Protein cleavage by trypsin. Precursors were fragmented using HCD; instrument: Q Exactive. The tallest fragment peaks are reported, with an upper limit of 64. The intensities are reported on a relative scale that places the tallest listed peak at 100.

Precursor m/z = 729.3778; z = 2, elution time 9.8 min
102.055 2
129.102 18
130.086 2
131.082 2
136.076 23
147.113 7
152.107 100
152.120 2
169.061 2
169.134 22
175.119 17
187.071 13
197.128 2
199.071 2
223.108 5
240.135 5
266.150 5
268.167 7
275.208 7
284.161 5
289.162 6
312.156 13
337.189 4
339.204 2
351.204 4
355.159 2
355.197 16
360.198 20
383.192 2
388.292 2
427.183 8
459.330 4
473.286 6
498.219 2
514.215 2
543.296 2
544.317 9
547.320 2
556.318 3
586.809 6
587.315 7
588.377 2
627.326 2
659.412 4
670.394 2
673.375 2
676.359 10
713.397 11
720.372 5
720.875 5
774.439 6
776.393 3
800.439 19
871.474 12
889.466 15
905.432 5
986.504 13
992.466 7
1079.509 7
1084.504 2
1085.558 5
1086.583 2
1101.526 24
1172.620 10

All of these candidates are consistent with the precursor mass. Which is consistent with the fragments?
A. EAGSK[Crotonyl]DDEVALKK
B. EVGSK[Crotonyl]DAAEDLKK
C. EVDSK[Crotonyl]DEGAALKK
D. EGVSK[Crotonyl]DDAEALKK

D, namely EGVSK[Crotonyl]DDAEALKK. For the b and y ions, the match counts are 4 for A, 8 for B, 4 for C and 12 for D.

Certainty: 99%
Labelled peaks:
102.06 a1
129.10 y1-H2O
130.09 y1-NH3
147.11 y1
169.06 b2-H2O
187.07 b2
275.21 y2
355.16 b4-H2O
388.29 y3
427.18 b8-NH3(2+)
459.33 y4
543.30 y9(2+)
586.81 y10(2+)
587.32 y10(2+) 13C
588.38 y5
659.41 y6
720.37 precursor-H2O(2+)
720.88 precursor-NH3(2+)
774.44 y7
889.47 y8
1172.62 y10